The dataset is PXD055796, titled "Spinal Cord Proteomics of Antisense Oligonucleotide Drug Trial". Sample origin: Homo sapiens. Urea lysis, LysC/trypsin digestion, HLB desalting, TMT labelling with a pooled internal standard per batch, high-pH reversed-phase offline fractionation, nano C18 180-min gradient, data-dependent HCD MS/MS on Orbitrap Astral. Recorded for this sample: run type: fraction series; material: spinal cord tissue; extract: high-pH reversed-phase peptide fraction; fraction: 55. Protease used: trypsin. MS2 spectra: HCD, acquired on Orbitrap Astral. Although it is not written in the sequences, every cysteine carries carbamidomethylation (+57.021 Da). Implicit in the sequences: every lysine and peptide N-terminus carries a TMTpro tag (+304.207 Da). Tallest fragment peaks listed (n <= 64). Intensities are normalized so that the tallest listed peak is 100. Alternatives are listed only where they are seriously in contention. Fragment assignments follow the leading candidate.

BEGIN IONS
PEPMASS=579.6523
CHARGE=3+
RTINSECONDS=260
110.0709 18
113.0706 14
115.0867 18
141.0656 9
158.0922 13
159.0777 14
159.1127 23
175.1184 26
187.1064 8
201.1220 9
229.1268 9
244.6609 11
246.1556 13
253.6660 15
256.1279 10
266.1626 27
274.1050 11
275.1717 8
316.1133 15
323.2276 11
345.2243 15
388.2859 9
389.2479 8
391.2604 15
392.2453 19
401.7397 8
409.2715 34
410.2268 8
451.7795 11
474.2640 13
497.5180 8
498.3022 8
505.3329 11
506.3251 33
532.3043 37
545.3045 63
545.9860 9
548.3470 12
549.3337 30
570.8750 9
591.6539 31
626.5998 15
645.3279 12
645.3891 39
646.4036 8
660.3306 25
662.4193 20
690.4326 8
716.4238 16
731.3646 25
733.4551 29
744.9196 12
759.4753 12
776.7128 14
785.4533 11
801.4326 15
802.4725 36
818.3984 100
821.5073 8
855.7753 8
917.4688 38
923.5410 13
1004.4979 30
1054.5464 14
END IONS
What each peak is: 175.1184: y1 +R, 246.1556: y2 +A, 345.2243: y3 +V, 474.2640: y4 +E, 545.3045: y5 +A, 660.3306: y6 +D, 731.3646: y7 +A, 818.3984: y8 +S, 917.4688: y9 +V, 1004.4979: y10 +S, 392.2453: b1 +S, 549.3337: b2 +R[Deamidated], 275.1717: b2²⁺, 662.4193: b3 +L, 733.4551: b4 +A, 158.0922: y1-NH3, 229.1268: y2-NH3, 532.3043: b2-NH3, 266.1626: b2-H2O²⁺, 645.3891: b3-NH3, 716.4238: b4-NH3, 802.4725: b5-H2O, 401.7397: b5-H2O²⁺, 141.0656: int. AS-H2O, 159.0777: int. AS, 159.1127: int. SV-CO, 187.1064: int. SV, 274.1050: int. SAD, 316.1133: int. DAE
Possible peptides:
#1 SR[Deamidated]LASVSADAEVAR (0.90)
Intensity explained: 61%; Bond coverage: 13 of 13; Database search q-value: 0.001; Species: Homo sapiens; Measured neutral mass: 1735.935 Da